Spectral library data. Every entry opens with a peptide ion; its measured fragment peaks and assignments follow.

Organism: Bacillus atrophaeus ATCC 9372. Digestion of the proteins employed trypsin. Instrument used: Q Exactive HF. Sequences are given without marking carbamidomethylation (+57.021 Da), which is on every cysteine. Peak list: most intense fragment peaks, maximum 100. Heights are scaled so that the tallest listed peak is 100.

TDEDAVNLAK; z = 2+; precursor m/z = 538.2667
pk 82.897 6
pk 84.045 10 (immonium E-H2O)
pk 84.081 25 (immonium K-NH3)
pk 86.097 33 (immonium L/I)
pk 101.071 10
pk 102.055 9 (immonium E)
pk 112.808 6
pk 117.223 7
pk 118.034 6
pk 120.081 8
pk 129.066 14
pk 129.103 33 (y1-H2O+)
pk 130.086 11 (y1-NH3+)
pk 136.076 10
pk 145.097 12
pk 147.113 22 (y1+)
pk 149.044 23
pk 167.055 29
pk 169.051 9
pk 171.075 36
pk 173.090 8
pk 175.119 11
pk 189.086 37 (a2+)
pk 196.143 9
pk 197.128 12
pk 199.071 9 (b2-H2O+)
pk 200.139 6 (y2-H2O+)
pk 214.154 18
pk 217.081 73 (b2+)
pk 218.148 12 (y2+)
pk 223.063 12
pk 240.096 11
pk 241.091 7
pk 242.149 10
pk 245.076 10
pk 267.176 6
pk 281.050 13
pk 283.049 16
pk 285.157 7 (internal AVN)
pk 299.061 94
pk 301.058 100
pk 304.365 7
pk 331.232 8 (y3+)
pk 343.707 7
pk 344.977 14
pk 346.123 8 (b3+)
pk 359.026 13
pk 361.025 17
pk 415.038 11
pk 416.037 13
pk 417.033 62
pk 445.275 29 (y4+)
pk 463.793 9
pk 528.325 25
pk 544.344 25 (y5+)
pk 544.475 7
pk 546.340 8
pk 615.380 25 (y6+)
pk 711.873 11
pk 719.266 9
pk 730.410 39 (y7+)
pk 731.427 13
pk 732.434 15
pk 733.442 20
pk 832.506 21
pk 841.437 8 (y8-H2O+)
pk 859.454 32 (y8+)
pk 974.455 12
Probability correct: 0.99

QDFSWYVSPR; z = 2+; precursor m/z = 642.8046
pk 101.071 16 (a1+)
pk 102.055 7
pk 110.071 12
pk 115.087 5
pk 120.081 79 (immonium F)
pk 129.102 44
pk 130.066 7
pk 130.086 9
pk 136.076 37 (immonium Y)
pk 142.110 4
pk 147.113 19
pk 157.133 6
pk 159.091 33 (immonium W)
pk 170.105 5
pk 171.148 6
pk 173.128 5
pk 175.119 23 (y1+)
pk 176.633 3
pk 181.061 5
pk 185.164 10
pk 187.144 27
pk 198.087 15
pk 199.072 6
pk 199.181 4
pk 201.122 7
pk 204.133 6
pk 207.112 8 (internal FS-CO)
pk 213.161 5
pk 215.138 38
pk 216.097 10 (a2+)
pk 217.097 5 (internal FS-H2O)
pk 226.082 32 (b2-H2O+)
pk 227.066 12 (b2-NH3+)
pk 228.113 6
pk 233.092 5
pk 234.145 6
pk 235.107 6 (internal FS)
pk 243.133 6
pk 244.092 21 (b2+)
pk 255.144 8 (y2-NH3+)
pk 256.108 6 (internal SW-H2O)
pk 272.172 15 (y2+)
pk 274.119 6 (internal SW)
pk 294.145 4
pk 314.207 17
pk 342.176 4 (y3-NH3+)
pk 346.141 4
pk 359.203 46 (y3+)
pk 373.152 10 (b3-H2O+)
pk 374.136 6 (b3-NH3+)
pk 391.161 9 (b3+)
pk 442.170 6
pk 443.155 8
pk 458.271 40 (y4+)
pk 460.182 5 (b4-H2O+)
pk 461.169 8 (b4-NH3+)
pk 621.334 100 (y5+)
pk 628.778 5
pk 629.234 14
pk 633.796 39 (p-H2O++)
pk 657.349 4
pk 657.851 6
pk 690.370 12
pk 733.445 8
pk 760.842 5
pk 762.869 7
pk 803.450 5
pk 804.481 8
pk 807.415 45 (y6+)
pk 842.460 8
pk 860.489 35
pk 894.448 45 (y7+)
pk 973.570 24
pk 1005.510 5
pk 1024.467 5
pk 1041.511 43 (y8+)
pk 1156.535 12 (y9+)
Probability correct: 0.99

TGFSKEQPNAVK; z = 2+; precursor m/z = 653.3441
pk 120.081 38 (immonium F)
pk 129.102 60 (y1-H2O+)
pk 130.085 11 (y1-NH3+)
pk 147.112 29 (y1+)
pk 183.149 36
pk 185.094 11
pk 211.144 48
pk 216.134 17
pk 331.196 55
pk 339.237 17
pk 355.068 21
pk 393.178 10 (b4+)
pk 491.278 16
pk 495.240 16 (b9++)
pk 500.774 14 (y9++)
pk 521.265 12 (b5+)
pk 528.314 24 (y5+)
pk 595.853 100
pk 623.239 11
pk 643.388 17
pk 785.412 19 (y7+)
pk 851.459 20
pk 852.460 41
pk 980.558 34
pk 1000.533 20 (y9+)
pk 1093.638 25
pk 1265.517 11
Probability correct: 0.99

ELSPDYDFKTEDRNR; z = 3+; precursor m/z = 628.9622
pk 175.118 27 (y1+)
pk 185.092 21
pk 197.128 29
pk 200.139 59
pk 201.122 22
pk 215.138 47 (a2+)
pk 228.133 23
pk 243.133 26 (b2+)
pk 269.575 15
pk 284.792 15
pk 285.153 18
pk 303.036 20
pk 324.199 16
pk 371.203 17
pk 390.206 17
pk 398.197 17
pk 501.784 20
pk 519.239 45 (y12+++)
pk 519.581 31
pk 533.273 25 (y8++)
pk 533.779 36
pk 578.211 19
pk 590.788 28 (y9++)
pk 604.336 44
pk 610.312 25
pk 619.324 44
pk 619.816 18
pk 621.291 16
pk 652.278 18
pk 672.317 80 (y10++)
pk 717.427 25
pk 729.830 49 (y11++)
pk 778.360 81 (y12++)
pk 818.468 24
pk 821.872 24 (y13++)
pk 822.374 36 (y13++ M+1)
pk 905.496 24
pk 964.511 17
pk 1002.551 100
pk 1028.501 20
pk 1245.353 22
pk 1461.878 19
Probability correct: 0.99

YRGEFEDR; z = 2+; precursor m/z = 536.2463
pk 84.081 31
pk 86.097 2
pk 89.628 2
pk 91.057 3
pk 98.008 2
pk 101.107 4
pk 102.055 2 (immonium E)
pk 102.724 2
pk 112.087 4 (immonium R-NH3)
pk 115.086 3
pk 121.703 2
pk 129.102 23
pk 130.086 2
pk 136.076 14 (immonium Y)
pk 149.044 10
pk 158.092 5 (y1-NH3+)
pk 167.055 19
pk 168.055 2
pk 175.118 53 (y1+)
pk 204.133 7
pk 206.091 3
pk 221.084 3
pk 222.159 2
pk 223.062 5
pk 239.095 8
pk 240.170 2
pk 246.438 2
pk 257.196 5
pk 261.125 2
pk 273.118 7 (y2-NH3+)
pk 281.051 14
pk 282.049 2
pk 290.145 29 (y2+)
pk 299.061 100
pk 303.144 17 (b2-NH3+)
pk 320.171 6 (b2+)
pk 344.975 10
pk 355.068 5
pk 356.266 4
pk 359.027 12
pk 374.236 3
pk 415.036 31
pk 429.087 4
pk 442.275 7
pk 446.199 4 (y7-NH3++)
pk 461.224 2
pk 472.280 5
pk 474.264 5
pk 489.206 2 (b4-NH3+)
pk 490.884 2
pk 495.243 5
pk 503.108 3
pk 504.245 2
pk 506.236 8 (b4+)
pk 518.730 8
pk 519.223 7
pk 519.304 2
pk 527.239 6 (p-H2O++)
pk 527.324 2
pk 527.736 8 (p-NH3++)
pk 527.820 4
pk 566.254 7 (y4+)
pk 579.336 2
pk 603.304 5
pk 653.307 4 (b5+)
pk 682.621 2
pk 716.287 2
pk 716.395 17
pk 752.319 20 (y6+)
pk 754.344 6
pk 755.361 2
pk 782.344 20 (b6+)
pk 799.422 2
pk 815.461 25
pk 825.382 3
pk 881.355 2
pk 891.398 2 (y7-NH3+)
pk 892.408 2
pk 897.373 19 (b7+)
pk 898.357 8
pk 915.384 5
pk 943.563 8
Probability correct: 0.99

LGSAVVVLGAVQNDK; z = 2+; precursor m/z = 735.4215
pk 105.604 8
pk 110.071 17
pk 120.081 14
pk 126.678 9
pk 128.737 8
pk 129.102 48 (y1-H2O+)
pk 130.086 9 (y1-NH3+)
pk 136.076 17
pk 143.118 14 (a2+)
pk 147.113 13 (y1+)
pk 171.112 15 (b2+)
pk 175.118 14
pk 179.896 8
pk 192.613 9
pk 198.087 9
pk 201.123 12
pk 214.117 9
pk 240.134 19 (b3-H2O+)
pk 258.145 21 (b3+)
pk 270.182 10 (internal AVV)
pk 287.170 10
pk 290.151 10
pk 311.171 17 (b4-H2O+)
pk 315.165 27 (internal GSAV)
pk 329.182 14 (b4+)
pk 376.185 13 (y3+)
pk 400.254 28 (a5+)
pk 410.240 12 (b5-H2O+)
pk 414.234 11
pk 428.248 25 (b5+)
pk 440.287 8
pk 482.298 15
pk 486.227 9 (y4-H2O+)
pk 487.216 13 (y4-NH3+)
pk 504.238 16 (y4+)
pk 509.309 15 (b6-H2O+)
pk 527.320 28 (b6+)
pk 626.379 13 (b7+)
pk 627.262 10
pk 670.790 27
pk 674.347 17 (y6+)
pk 682.341 16
pk 702.810 9
pk 704.832 10
pk 719.843 15
pk 725.844 31
pk 727.407 25
pk 731.365 100 (y7+)
pk 844.289 10
pk 844.447 50 (y8+)
pk 882.564 15
pk 931.541 14
pk 943.518 53 (y9+)
pk 1042.586 61 (y10+)
pk 1098.640 10
pk 1141.640 12 (y11+)
pk 1184.255 11
pk 1430.731 15
Probability correct: 0.99